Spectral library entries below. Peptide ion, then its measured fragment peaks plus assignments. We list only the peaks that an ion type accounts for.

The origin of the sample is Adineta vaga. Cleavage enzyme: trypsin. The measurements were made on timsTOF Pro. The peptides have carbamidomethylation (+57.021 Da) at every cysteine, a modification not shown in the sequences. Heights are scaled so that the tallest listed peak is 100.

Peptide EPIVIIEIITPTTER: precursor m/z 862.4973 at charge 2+
340.183 17 b3
411.260 7 a4
421.247 45 b4-H2O
423.299 10 internal PIVI
439.257 41 b4
534.329 45 b5-H2O
552.339 50 b5
603.312 59 y5
637.426 7 a6
647.415 24 b6-H2O
665.424 31 b6
686.340 6 y6-H2O
704.357 78 y6
776.456 16 b7-H2O
794.466 38 b7
817.440 93 y7
889.544 10 b8-H2O
907.550 17 b8
930.526 64 y8
1020.629 17 b9
1059.570 100 y9
1121.683 6 b10
1172.651 84 y10
1285.735 45 y11
1384.802 11 y12
Estimated confidence: 99%

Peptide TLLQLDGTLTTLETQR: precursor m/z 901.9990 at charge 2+
242.151 19 internal LQ
328.221 14 b3
355.232 13 internal LLQ
373.208 9 internal GTLT
404.227 18 y3
438.271 9 b4-H2O
456.283 56 b4
533.268 41 y4
541.373 14 a5
551.358 14 b5-H2O
569.365 49 b5
646.356 41 y5
684.394 43 b6
741.418 13 b7
747.400 58 y6
824.454 24 b8-H2O
842.463 25 b8
848.450 80 y7
937.532 14 b9-H2O
955.546 14 b9
961.531 52 y8
1038.590 12 b10-H2O
1062.578 27 y9
1119.602 73 y10
1234.626 100 y11
1347.709 55 y12
1457.758 53 y13-H2O
1475.773 43 y13
1570.828 26 y14-H2O
1588.860 77 y14
Estimated confidence: 99%

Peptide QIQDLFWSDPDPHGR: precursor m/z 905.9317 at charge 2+
242.150 3 b2
353.182 6 b3-NH3
370.207 4 b3
466.254 43 y4
468.210 18 b4-NH3
485.233 8 b4
570.327 6 a5
581.296 15 b5-NH3
598.321 9 b5
678.334 47 y6
745.390 15 b6
785.364 7 y13^2
793.360 19 y7
862.384 3 y8-H2O
880.392 29 y8
903.475 3 a7
914.453 6 b7-NH3
931.475 11 b7
1000.483 2 b8-H2O
1066.474 28 y9
1115.527 4 b9-H2O
1133.525 5 b9
1213.533 21 y10
1345.607 4 b11
1441.657 3 y12
1682.799 3 y14
1810.850 100 parent
Estimated confidence: 99%

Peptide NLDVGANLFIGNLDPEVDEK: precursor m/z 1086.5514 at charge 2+
343.164 6 b3
391.182 2 y3
414.235 2 a4
442.230 5 b4
490.252 5 y4
499.255 3 b5
553.262 2 b6-NH3
570.285 8 b6
666.312 4 b7-H2O
667.297 2 b7-NH3
684.331 7 b7
716.346 33 y6
769.421 2 a8
780.396 7 b8-NH3
797.412 20 b8
831.376 9 y7
915.472 4 y17^2
927.465 9 b9-NH3
944.444 4 y8
944.491 5 b9
972.980 4 y18^2
1040.538 3 b10-NH3
1058.492 3 y9
1115.521 14 y10
1228.616 10 b12
1375.648 3 y12
1456.723 2 b14
2172.073 100 parent
Estimated confidence: 99%